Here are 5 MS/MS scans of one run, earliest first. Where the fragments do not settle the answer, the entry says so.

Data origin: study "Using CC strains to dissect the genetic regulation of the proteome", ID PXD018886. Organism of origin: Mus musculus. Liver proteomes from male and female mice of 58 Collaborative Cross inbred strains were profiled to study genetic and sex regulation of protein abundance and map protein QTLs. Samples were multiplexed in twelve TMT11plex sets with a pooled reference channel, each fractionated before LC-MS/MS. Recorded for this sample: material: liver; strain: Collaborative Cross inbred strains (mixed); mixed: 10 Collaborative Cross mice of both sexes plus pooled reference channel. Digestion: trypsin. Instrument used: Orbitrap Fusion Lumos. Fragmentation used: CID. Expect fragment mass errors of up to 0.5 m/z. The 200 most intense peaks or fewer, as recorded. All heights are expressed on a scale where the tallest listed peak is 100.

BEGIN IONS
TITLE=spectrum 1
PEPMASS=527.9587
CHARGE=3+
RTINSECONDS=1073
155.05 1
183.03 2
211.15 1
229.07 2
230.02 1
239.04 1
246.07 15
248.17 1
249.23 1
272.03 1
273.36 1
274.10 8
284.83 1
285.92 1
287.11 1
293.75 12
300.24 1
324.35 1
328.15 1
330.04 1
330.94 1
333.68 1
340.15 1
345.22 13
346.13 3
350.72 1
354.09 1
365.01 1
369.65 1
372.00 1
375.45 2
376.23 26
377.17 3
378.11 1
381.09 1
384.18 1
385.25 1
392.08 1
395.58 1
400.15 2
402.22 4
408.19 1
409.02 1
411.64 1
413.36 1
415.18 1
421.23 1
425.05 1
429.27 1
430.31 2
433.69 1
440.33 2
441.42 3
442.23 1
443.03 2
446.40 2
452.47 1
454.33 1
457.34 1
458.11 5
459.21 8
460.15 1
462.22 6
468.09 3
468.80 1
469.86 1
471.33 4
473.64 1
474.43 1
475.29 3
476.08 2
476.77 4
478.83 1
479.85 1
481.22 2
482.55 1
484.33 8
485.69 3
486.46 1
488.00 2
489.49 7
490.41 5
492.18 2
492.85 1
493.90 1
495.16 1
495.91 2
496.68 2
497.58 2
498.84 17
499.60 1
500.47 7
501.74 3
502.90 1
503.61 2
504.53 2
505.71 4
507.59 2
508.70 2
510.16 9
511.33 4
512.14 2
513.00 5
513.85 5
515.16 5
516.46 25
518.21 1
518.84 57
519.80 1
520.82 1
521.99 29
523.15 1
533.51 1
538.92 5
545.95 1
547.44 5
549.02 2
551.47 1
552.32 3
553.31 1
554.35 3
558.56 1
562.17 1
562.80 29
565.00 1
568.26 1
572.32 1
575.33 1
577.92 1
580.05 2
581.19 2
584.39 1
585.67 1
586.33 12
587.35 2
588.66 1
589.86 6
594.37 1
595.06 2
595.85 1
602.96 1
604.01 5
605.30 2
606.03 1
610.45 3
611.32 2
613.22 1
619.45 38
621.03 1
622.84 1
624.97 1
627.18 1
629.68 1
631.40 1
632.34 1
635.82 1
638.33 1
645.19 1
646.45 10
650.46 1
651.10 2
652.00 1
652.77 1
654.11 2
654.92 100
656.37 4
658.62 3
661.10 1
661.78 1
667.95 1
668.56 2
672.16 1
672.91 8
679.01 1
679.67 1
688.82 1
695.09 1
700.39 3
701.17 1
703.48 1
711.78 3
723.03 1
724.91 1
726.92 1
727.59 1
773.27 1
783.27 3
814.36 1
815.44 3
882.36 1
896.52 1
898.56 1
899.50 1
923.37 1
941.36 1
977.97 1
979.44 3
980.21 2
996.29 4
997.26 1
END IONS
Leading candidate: C[Carbamidomethyl]LALATHDNPLK[TMT6plex]
Confidence in the match: confident
Also possible: none
Chemical formula: C66[13C]4H117N18[15N]O20S
Monoisotopic mass: 1580.8548 Da
Explained intensity: 47%
Protein: Sarcoplasmic/endoplasmic reticulum calcium ATPase 2 (Atp2a2, O55143)
Neutral mass: 1580.854 Da
Ions assigned:
246.07 → a_2
274.10 → b_2
293.75 → y_3^2
345.22 → b_3
376.23 → y_1
377.17 → y_1 13C
458.11 → b_4
471.33 → y_2-H2O
476.77 → y_6^2
498.84 → b_9^2
521.99 → p-H2O^3
547.44 → b_10^2
562.80 → y_8^2
586.33 → y_3
587.35 → y_3 13C
604.01 → b_11^2
619.45 → y_9^2
654.92 → y_10^2
700.39 → y_4
815.44 → y_5
996.29 → b_9
997.26 → b_9 13C

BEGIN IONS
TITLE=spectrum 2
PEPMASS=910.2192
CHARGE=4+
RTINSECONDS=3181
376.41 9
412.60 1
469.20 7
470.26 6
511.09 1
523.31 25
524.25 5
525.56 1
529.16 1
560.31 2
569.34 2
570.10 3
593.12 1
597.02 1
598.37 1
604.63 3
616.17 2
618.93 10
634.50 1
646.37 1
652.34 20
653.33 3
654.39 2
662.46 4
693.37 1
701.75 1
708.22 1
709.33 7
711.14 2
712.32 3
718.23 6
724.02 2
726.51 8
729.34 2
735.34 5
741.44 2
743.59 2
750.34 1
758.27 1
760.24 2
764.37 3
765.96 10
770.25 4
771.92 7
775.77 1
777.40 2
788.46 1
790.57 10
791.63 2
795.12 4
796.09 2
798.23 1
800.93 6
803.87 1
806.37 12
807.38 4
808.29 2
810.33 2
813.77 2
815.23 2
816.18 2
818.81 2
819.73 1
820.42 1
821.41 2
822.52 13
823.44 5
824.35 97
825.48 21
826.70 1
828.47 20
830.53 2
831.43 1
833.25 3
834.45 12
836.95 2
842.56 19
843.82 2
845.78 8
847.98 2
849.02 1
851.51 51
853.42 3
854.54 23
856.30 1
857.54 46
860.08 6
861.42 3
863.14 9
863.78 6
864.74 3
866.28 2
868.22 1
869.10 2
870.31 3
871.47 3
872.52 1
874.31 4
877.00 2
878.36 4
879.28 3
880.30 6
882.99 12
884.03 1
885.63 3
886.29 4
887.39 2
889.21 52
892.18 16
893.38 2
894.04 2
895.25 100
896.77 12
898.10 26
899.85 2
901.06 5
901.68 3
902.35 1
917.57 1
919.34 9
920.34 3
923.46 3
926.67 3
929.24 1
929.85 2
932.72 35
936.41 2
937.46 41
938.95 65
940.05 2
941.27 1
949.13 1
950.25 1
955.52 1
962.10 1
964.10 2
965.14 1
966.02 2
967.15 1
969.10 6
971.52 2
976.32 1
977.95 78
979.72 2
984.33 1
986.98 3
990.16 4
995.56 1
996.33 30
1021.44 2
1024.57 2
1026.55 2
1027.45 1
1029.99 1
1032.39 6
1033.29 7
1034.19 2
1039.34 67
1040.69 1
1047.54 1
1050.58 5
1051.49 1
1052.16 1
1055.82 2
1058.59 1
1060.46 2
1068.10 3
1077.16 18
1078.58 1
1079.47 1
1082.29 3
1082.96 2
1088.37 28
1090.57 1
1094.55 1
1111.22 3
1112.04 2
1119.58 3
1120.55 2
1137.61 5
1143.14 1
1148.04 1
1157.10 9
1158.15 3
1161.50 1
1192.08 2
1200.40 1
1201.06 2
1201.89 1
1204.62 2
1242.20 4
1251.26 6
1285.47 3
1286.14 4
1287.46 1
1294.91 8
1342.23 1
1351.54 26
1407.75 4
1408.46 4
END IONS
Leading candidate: [TMT6plex]-GHVLFRPTVSQQQSC[Carbamidomethyl]PTC[Carbamidomethyl]STSLLN[Deamidated]GEFK[TMT6plex]
Confidence in the match: confident
Also possible: none
Chemical formula: C152[13C]8H255N41[15N]2O49S2
Monoisotopic mass: 3636.8434 Da
Explained intensity: 50%
Protein: Inter-alpha-trypsin inhibitor heavy chain H1 (Itih1, Q61702)
Neutral mass: 3636.848 Da
Ions assigned:
376.41 → y_1
523.31 → y_2 or b_3
618.93 → b_9^2
652.34 → y_3
653.33 → y_3 13C
709.33 → y_4
726.51 → b_11^2
790.57 → b_12^2
806.37 → y_5-H2O
824.35 → y_5
825.48 → y_5 13C
834.45 → b_20^3
842.56 → y_13^2
854.54 → b_13^2
889.21 → b_14-H2O^2
898.10 → b_14^2
937.46 → y_6
938.95 → b_23^3
977.95 → b_15^2
996.33 → b_25^3
1026.55 → b_16^2
1039.34 → y_25^3 or b_26^3
1050.58 → y_7
1051.49 → y_7 13C
1077.16 → b_17^2
1088.37 → b_27^3
1157.10 → b_18^2
1351.54 → b_22^2
1407.75 → b_23^2

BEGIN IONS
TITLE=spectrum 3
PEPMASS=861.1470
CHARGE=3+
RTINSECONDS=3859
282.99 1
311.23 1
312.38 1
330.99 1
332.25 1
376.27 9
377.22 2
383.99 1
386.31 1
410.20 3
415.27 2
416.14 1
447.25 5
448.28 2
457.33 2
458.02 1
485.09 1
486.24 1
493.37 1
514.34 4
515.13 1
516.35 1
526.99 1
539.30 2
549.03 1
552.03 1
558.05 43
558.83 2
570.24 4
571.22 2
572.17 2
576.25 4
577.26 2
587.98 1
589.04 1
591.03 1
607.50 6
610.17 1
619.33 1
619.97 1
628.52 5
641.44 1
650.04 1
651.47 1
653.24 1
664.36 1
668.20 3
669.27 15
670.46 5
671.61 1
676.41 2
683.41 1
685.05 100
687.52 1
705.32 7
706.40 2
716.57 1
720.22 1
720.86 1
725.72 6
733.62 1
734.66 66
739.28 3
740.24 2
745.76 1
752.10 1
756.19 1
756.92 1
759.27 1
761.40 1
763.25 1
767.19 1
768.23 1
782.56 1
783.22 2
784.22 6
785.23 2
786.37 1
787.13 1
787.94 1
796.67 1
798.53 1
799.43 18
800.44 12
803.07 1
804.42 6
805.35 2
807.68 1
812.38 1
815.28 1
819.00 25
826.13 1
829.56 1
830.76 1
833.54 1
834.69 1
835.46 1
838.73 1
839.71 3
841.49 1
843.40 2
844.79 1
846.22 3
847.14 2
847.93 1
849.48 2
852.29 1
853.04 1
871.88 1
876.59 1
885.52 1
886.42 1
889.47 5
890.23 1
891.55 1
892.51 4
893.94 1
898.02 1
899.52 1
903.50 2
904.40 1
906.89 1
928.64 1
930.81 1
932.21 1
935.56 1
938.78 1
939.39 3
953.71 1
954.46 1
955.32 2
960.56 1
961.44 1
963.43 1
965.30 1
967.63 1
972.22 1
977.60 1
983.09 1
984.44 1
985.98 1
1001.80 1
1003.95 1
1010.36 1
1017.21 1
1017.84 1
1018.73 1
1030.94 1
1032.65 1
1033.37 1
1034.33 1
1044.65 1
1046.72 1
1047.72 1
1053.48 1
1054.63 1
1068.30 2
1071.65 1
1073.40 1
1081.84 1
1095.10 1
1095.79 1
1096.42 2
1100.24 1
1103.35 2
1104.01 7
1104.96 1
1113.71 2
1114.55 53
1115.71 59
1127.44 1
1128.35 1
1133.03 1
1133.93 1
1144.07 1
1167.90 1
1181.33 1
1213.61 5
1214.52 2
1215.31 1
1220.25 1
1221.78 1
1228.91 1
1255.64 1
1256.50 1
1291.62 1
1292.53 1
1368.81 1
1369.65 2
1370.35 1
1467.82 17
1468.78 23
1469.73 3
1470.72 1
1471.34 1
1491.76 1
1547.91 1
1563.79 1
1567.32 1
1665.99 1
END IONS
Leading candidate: [TMT6plex]-GQVGLDPSSGQLVPGGVVEEAK[TMT6plex]
Confidence in the match: confident
Also possible: none
Chemical formula: C107[13C]8H191N27[15N]2O37
Monoisotopic mass: 2580.4165 Da
Explained intensity: 53%
Protein: 2-iminobutanoate/2-iminopropanoate deaminase (Rida, P52760)
Neutral mass: 2580.419 Da
Ions assigned:
376.27 → y_1
377.22 → y_1 13C
447.25 → y_2
448.28 → y_2 13C
514.34 → b_3
558.05 → y_9^2
576.25 → y_3
577.26 → y_3 13C
607.50 → y_10^2
628.52 → b_11^2
685.05 → b_12^2
705.32 → y_4
706.40 → y_4 13C
734.66 → b_13^2
799.43 → b_6
800.44 → b_6 13C
804.42 → y_5
805.35 → y_5 13C
889.47 → b_17^2
1114.55 → y_9
1213.61 → y_10
1214.52 → y_10 13C
1467.82 → b_13

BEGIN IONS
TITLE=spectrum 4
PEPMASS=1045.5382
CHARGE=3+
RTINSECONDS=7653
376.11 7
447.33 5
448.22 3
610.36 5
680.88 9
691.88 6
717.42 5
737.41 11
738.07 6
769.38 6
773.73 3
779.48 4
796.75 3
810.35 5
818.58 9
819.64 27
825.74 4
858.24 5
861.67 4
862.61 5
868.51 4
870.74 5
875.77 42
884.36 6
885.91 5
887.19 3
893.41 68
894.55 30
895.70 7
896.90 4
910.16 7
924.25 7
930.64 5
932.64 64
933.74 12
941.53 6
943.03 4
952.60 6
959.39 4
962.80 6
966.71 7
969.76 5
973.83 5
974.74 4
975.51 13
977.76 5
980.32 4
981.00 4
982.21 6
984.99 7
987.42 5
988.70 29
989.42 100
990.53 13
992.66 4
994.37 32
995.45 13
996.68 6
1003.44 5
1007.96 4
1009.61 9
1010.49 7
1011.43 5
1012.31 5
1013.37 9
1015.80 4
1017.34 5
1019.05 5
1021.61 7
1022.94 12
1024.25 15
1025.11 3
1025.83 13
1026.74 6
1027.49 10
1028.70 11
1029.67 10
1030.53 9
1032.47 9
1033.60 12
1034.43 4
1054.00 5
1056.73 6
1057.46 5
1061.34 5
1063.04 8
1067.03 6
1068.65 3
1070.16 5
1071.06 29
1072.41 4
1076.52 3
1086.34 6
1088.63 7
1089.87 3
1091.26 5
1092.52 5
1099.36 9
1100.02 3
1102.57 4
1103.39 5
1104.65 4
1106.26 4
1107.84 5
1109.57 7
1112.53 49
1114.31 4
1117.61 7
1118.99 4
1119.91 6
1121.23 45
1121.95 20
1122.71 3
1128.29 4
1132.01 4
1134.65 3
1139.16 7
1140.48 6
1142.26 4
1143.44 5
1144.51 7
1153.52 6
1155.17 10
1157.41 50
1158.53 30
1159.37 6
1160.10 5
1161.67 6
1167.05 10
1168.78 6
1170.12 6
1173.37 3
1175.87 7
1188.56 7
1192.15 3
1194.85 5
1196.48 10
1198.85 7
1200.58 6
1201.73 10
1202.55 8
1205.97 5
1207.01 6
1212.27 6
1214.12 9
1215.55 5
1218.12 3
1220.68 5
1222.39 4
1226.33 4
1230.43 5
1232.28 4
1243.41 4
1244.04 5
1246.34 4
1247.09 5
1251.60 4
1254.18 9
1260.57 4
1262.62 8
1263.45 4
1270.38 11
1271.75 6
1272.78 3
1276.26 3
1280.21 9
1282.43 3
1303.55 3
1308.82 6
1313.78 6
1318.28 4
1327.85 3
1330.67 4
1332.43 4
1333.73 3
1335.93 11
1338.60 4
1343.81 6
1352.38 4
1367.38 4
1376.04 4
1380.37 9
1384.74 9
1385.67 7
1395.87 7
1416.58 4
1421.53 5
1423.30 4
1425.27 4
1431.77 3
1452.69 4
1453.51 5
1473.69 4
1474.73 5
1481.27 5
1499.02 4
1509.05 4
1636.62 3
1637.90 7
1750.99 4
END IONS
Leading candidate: [TMT6plex]-IHLEFSEDC[Carbamidomethyl]LYLNIYTPADFSK[TMT6plex] isolated at M+1
Confidence in the match: fairly confident
Also possible: none
Chemical formula: C139[13C]8H219N29[15N]2O42S
Monoisotopic mass: 3132.5884 Da
Explained intensity: 37%
Protein: Carboxylesterase 1F (Ces1f, Q91WU0)
Neutral mass: 3133.593 Da (M+1 peak)
Ions assigned:
376.11 → y_1
680.88 → b_9^2
737.41 → b_10^2
818.58 → b_11^2
875.77 → b_12^2
893.41 → y_6
894.55 → y_6 13C
932.64 → b_13^2
989.42 → b_14^2
994.37 → y_7
995.45 → y_7 13C
1112.53 → b_16-NH3^2 or b_16-H2O^2
1121.23 → b_16^2
1157.41 → y_8
1158.53 → y_8 13C
1196.48 → b_18-NH3^2 or b_18-H2O^2
1200.58 → b_8
1262.62 → b_19^2
1270.38 → y_9
1335.93 → b_20^2
1384.74 → y_10
1385.67 → y_10 13C
1473.69 → b_10
1636.62 → b_11

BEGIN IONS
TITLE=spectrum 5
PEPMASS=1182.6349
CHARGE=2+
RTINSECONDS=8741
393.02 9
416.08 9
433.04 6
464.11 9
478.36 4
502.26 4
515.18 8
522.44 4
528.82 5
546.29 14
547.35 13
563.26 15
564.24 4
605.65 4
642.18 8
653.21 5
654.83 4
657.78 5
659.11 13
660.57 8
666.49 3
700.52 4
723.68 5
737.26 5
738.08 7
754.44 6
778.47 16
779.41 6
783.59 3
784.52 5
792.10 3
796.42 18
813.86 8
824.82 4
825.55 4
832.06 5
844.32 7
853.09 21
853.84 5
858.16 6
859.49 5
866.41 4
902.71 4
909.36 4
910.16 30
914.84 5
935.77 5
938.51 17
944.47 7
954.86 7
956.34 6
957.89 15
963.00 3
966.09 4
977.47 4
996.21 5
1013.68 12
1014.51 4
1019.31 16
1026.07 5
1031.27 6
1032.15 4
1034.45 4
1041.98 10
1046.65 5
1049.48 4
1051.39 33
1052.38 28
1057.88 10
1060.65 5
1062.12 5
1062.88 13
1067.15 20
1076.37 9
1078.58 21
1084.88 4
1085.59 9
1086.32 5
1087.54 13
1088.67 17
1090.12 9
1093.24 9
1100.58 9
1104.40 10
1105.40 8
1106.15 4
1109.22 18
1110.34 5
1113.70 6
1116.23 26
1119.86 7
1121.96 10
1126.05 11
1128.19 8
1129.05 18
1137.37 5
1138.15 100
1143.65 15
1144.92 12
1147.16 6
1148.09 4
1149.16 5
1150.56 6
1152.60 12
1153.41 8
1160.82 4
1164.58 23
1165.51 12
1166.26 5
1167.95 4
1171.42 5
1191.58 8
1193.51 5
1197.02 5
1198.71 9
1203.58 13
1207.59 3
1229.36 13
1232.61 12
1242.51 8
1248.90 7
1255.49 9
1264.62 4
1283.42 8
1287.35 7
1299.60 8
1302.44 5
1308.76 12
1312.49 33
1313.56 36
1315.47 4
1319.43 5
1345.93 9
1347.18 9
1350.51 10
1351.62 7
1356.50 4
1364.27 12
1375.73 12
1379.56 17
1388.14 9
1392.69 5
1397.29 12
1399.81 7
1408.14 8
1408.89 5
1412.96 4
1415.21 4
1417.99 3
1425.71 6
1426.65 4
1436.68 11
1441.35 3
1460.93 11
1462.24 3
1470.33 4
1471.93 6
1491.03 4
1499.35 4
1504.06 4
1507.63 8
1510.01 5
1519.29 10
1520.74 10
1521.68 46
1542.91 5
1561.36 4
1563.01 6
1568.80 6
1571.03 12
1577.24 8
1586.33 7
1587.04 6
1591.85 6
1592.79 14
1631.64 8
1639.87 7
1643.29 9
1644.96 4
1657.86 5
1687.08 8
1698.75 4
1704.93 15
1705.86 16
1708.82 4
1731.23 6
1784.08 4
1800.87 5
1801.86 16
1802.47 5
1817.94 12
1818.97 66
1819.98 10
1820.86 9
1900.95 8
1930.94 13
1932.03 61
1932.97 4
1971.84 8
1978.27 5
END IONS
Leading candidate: [TMT6plex]-YAVGSAC[Carbamidomethyl]IGGGQGIALIIQNTA isolated at M+1
Confidence in the match: tentative
Also possible: [TMT6plex]-YAVGSAC[Carbamidomethyl]IGGGQ[Deamidated]GIALIIQNTA (doubtful)
Deamidation and a 13C precursor both add about 1 Da.
Protein: 3-ketoacyl-CoA thiolase, mitochondrial (Acaa2, Q8BWT1)
Neutral mass: 2363.255 Da (M+1 peak)
Ions assigned for the leading candidate:
393.02 → b_1
416.08 → y_4-NH3
433.04 → y_4
464.11 → b_2
546.29 → y_5
563.26 → b_3
564.24 → b_3 13C
659.11 → y_6
754.44 → y_7-H2O
778.47 → b_6
779.41 → b_6 13C
938.51 → b_7
1013.68 → y_10
1014.51 → y_10 13C
1051.39 → b_8
1198.71 → y_12
1255.49 → y_13
1312.49 → y_14
1350.51 → b_12
1351.62 → b_12 13C
1425.71 → y_15
1426.65 → y_15 13C
1520.74 → b_14
1568.80 → y_16-NH3
1591.85 → b_15
1704.93 → b_16
1705.86 → b_16 13C
1817.94 → b_17
1930.94 → b_18